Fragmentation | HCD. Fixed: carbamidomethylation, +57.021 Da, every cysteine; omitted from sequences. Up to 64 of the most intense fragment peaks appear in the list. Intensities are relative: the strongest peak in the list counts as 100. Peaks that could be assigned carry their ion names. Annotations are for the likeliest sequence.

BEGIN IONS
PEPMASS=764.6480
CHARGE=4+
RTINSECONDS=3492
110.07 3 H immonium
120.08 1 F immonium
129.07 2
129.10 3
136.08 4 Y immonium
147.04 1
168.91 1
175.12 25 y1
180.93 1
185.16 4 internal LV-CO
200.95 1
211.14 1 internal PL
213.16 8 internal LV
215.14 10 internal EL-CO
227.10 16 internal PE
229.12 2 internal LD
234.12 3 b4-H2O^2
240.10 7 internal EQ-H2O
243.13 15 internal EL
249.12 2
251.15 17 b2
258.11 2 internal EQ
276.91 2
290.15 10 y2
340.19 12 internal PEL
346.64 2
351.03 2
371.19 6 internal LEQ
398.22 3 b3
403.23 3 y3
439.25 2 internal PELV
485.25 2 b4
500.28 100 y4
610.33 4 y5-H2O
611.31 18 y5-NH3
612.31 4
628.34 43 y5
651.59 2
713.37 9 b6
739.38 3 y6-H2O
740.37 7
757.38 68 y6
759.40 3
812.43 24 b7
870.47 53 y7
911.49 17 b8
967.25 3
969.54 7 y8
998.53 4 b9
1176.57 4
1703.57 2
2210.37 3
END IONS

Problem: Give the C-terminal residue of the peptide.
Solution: Arginine (R)

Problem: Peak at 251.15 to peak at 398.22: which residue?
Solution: The residue mass of phenylalanine (F) is 147.07, which matches the gap of 147.07.

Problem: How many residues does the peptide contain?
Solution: 27 residues long.

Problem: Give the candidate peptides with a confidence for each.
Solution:
#1 LHFSLDVVSGTDGQKYPELVLEQPLDR (confidence 0.99)

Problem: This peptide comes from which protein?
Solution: Protocadherin gamma-A5 (PCDHGA5, Q9Y5G8), residues 176 to 202.

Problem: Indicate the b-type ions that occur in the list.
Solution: b2, b3, b4, b6, b7, b8 and b9.

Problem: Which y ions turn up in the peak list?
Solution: y1, y2, y3, y4, y5, y6, y7 and y8.